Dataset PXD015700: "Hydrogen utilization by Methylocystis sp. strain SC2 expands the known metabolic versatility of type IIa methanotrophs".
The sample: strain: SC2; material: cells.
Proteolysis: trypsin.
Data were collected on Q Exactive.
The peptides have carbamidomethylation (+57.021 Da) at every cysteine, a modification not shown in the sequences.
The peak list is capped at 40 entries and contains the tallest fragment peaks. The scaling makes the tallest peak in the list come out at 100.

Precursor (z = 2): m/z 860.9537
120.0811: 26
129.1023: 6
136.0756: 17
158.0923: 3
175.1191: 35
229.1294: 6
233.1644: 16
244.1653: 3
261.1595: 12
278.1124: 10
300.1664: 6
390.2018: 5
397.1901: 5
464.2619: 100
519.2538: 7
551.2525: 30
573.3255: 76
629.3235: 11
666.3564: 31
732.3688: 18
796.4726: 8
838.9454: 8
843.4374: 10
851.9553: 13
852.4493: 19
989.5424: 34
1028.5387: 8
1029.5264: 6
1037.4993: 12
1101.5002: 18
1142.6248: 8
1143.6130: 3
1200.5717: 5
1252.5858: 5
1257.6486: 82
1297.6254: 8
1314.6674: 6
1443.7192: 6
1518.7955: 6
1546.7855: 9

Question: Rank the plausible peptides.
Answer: FLEADRPTLVDFAAR
Confidence: 99%
Close rivals: n/a

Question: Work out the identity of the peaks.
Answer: y1 at 175.1191, y4 at 464.2619, y9 at 989.5424, y10++ at 573.3255, y12++ at 666.3564, b2 at 261.1595, b3 at 390.2018, b6 at 732.3688, b10 at 1142.6248, b11 at 1257.6486, b11++ at 629.3235, b14 at 1546.7855, y1-NH3 at 158.0923, y2-NH3 at 229.1294, y3-NH3 at 300.1664, y13-NH3 at 1443.7192, a2 at 233.1644, a14 at 1518.7955, parent-H2O++ at 851.9553, parent-NH3++ at 852.4493, immonium F at 120.0811

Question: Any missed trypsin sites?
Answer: Missed cleavages: none.

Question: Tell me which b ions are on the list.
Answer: b2, b3, b6, b10, b11 and b14.

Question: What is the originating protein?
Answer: Methanobactin biosynthesis cassette protein MbnB (mbnB, A0ABX6EJ55, Methylocystis rosea), residues 60 to 74.